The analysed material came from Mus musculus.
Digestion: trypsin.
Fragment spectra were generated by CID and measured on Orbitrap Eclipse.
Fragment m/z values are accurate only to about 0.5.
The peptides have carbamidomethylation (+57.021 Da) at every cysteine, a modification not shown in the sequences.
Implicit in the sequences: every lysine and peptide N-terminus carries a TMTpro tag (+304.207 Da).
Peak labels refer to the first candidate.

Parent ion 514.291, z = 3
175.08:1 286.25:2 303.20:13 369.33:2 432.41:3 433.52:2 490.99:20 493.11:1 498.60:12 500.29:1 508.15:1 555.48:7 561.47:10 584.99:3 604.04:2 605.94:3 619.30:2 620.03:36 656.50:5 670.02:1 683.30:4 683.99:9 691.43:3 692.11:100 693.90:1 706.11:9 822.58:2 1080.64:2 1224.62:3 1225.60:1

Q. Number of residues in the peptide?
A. Its length is 7 residues.

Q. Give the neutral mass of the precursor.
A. Subtract 1.00728 from the m/z and multiply the result by 3: 1539.851 Da.

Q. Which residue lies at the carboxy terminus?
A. Arginine, i.e. R.

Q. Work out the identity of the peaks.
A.
y2 +QR: 303.20
y3 +E: 432.41
y4 +E: 561.47
b3++ +KQD: 490.99
b4++ +E: 555.48
b5++ +E: 620.03
b6++ +Q: 683.99

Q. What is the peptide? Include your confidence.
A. KQDEEQR
Confidence: highly likely, 95%
Other candidates: none found

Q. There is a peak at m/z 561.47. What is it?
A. m/z 561.47, ion y4, the last 4 residues (EEQR), charge 1+.

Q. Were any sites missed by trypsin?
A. 1 missed: after K1.